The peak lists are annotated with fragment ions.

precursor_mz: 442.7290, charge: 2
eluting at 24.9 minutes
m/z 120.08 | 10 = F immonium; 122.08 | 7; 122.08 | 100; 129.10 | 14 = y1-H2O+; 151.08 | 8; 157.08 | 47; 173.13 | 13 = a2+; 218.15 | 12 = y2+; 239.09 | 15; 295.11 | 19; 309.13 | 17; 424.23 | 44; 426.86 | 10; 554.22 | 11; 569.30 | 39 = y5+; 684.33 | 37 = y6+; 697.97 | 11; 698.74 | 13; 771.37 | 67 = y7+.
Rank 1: LSDFGFAK
Conf.: 99%
PTMs: none
Monoisotopic mass: 883.4440 Da
Intensity explained: 39%
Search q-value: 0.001
Source protein: Kinase, AGC PKA (SS50377_10359, V6LWX2)
Position in protein: 155-162
Measured neutral mass: 883.443 Da

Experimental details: Taxonomy: Spironucleus salmonicida. Conditions of this sample: extract: native anti-HA co-immunoprecipitation eluate. Cleaved with trypsin. Data were collected on Orbitrap Fusion Lumos.